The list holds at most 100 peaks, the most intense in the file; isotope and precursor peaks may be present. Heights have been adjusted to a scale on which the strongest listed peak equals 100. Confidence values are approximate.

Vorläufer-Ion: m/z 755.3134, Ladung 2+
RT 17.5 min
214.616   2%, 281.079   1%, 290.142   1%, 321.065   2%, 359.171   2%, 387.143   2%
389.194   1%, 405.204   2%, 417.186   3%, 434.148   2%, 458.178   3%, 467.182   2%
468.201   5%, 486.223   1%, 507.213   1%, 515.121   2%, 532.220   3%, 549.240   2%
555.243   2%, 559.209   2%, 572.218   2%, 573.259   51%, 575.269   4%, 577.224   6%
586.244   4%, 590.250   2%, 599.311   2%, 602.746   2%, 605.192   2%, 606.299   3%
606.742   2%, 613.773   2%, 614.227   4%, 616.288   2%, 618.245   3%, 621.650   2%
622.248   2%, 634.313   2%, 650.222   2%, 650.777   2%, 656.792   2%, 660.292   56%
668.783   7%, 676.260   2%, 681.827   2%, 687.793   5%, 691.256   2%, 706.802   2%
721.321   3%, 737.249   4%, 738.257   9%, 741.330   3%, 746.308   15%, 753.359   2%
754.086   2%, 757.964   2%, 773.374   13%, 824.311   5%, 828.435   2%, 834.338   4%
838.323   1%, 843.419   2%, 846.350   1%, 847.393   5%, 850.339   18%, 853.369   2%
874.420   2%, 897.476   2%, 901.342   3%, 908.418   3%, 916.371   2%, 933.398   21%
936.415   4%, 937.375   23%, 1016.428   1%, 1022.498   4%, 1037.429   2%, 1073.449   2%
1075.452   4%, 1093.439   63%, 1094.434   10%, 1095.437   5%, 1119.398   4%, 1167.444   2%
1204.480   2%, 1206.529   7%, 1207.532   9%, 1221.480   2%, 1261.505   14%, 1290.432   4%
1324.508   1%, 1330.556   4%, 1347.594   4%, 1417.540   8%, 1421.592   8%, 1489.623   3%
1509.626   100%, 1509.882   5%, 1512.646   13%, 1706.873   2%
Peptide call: SSEIC[Carbamidomethyl]C[Carbamidomethyl]LSPGEDR
P(correct): 99%
Modifications: carbamidomethylation on C5 and carbamidomethylation on C6; Monoisotopic mass: 1508.6235 Da; Precursor mass error: -7.5 ppm; Share of listed intensity explained: 63%; Cleavages seen: 7 of 12; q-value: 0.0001; Protein match: RNB domain-containing protein (PDIGIT_LOCUS819, A0A9W4U3Q2); Neutral mass: 1508.612 Da; Residues the ladder does not order: S1-E3, P9-E11, D12-R13
Assignments:
y2 290.142
internal-C[Carbamidomethyl]C[Carbamidomethyl] 321.065
internal-IC[Carbamidomethyl]C[Carbamidomethyl] 434.148
y5-H2O 555.243
b5-H2O 559.209
y5 573.259
b5 577.224
y6 660.292
b6 737.249
prec-H2O++ 746.308
y7 773.374
b7 850.339
y8-NH3 916.371
y8 933.398
b8 937.375
b9-H2O 1016.428
b10-H2O 1073.449
y9 1093.439
y9 iso1 1094.434
y9 iso2 1095.437
y10 1206.529
y10 iso1 1207.532
prec 1509.626

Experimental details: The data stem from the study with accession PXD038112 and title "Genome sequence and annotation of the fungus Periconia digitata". The sample under study is from Periconia digitata. Sample details: strain: Y3 (CNCM I-4278); material: mycelium. Proteins were proteolysed with trypsin. Spectrometer: timsTOF Pro.